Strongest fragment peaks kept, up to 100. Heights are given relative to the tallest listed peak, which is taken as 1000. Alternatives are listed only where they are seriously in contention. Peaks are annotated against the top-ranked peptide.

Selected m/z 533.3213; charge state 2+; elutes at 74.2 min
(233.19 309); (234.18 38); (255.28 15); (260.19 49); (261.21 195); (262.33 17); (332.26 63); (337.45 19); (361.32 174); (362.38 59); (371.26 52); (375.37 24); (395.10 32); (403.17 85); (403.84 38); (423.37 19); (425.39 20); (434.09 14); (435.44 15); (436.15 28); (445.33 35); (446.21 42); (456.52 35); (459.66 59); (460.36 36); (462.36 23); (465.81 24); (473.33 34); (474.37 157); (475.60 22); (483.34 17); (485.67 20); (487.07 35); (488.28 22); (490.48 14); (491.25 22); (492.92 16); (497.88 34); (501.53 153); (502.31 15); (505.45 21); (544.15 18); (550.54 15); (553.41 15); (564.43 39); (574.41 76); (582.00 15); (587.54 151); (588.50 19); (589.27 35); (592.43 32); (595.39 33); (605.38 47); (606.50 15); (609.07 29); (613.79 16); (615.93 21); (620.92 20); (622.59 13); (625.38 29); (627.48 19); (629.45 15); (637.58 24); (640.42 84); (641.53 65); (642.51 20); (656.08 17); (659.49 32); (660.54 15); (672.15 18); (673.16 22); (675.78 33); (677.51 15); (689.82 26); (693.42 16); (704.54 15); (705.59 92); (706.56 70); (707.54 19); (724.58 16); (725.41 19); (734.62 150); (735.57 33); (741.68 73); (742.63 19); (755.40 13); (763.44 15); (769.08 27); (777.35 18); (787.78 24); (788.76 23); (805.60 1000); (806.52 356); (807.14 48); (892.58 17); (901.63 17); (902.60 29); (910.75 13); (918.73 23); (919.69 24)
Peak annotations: a2 at 233.19, y2 at 260.19, b2 at 261.21, b3 at 332.26, y3 at 361.32, y3 M+1 at 362.38, y7^2 at 403.17, y4 at 474.37, a5 at 564.43, b5-H2O at 574.41, y5 at 587.54, y5 M+1 at 588.50, b5 at 592.43, b6 at 705.59, y6 at 734.62, y6 M+1 at 735.57, y7 at 805.60, y8 at 918.73, b8 at 919.69
Proposed peptide: FLAM[Oxidation]LLTLK, 99%
Modified residues: oxidation on M4
Calculated monoisotopic mass: 1064.6304 Da
Cleavages seen: 8 of 8
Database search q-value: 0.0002
Protein match: Long-chain-fatty-acid--CoA ligase ACSBG2 (ACSBG2, Q5ZKR7)
Protein positions: 606-614
Organism: Gallus gallus
Observed mass: 1064.628 Da

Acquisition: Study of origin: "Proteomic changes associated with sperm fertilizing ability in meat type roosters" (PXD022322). Sampled organism(s): Gallus gallus. Sample conditions: material: spermatozoa. Protein digestion was performed with trypsin. Data were collected on LTQ Orbitrap Velos. Fragment masses are of low resolution, good to about 0.5 m/z.